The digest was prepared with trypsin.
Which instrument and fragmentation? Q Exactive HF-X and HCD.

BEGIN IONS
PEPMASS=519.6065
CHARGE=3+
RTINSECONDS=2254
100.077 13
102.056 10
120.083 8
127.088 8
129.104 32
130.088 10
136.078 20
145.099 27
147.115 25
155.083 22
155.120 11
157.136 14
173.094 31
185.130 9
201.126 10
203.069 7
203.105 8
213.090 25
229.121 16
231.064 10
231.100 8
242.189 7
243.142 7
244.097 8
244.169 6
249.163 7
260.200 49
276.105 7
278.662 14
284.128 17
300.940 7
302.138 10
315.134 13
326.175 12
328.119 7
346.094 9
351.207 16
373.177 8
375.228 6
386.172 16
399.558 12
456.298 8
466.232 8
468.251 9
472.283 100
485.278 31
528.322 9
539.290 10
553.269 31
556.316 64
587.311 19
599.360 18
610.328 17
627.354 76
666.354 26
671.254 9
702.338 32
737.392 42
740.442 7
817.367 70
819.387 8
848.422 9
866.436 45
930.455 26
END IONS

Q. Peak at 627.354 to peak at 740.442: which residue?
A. The residue mass of leucine or isoleucine (L/I) is 113.084, which matches the gap of 113.088.

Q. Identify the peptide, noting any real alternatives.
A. {"KIDQAALDDDPDLK": "99%"}

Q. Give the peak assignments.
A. 472.283 y4, 627.354 b6, 817.367 y7, 556.316 b5, 260.200 y2, 702.338 y6, 129.104 y1-H2O, 485.278 b4, 930.455 y8, 213.090 internal DP, 147.115 y1, 587.311 y5, 599.360 a6, 610.328 b6-NH3, 229.121 internal ID, 386.172 internal DQAA, 278.662 b5²⁺, 157.136 internal AL-CO, 315.134 internal DQA, 326.175 internal PDL, 539.290 b5-NH3, 201.126 internal ID-CO, 130.088 y1-NH3, 231.064 internal DD, 468.251 b4-NH3, 528.322 a5, 346.094 internal DDD, 185.130 internal AL, 244.097 internal DQ, 203.069 internal DD-CO, 740.442 b7, 328.119 internal DDP, 243.142 b4²⁺, 242.189 b2, 375.228 y3
Probably mixed in: ATEALSDGFK/2 at m/z 519.77, with 173.094 b2, 302.138 b3, 351.207 y3, 373.177 b4, 553.269 y5, 666.354 y6, 737.392 y7, 866.436 y8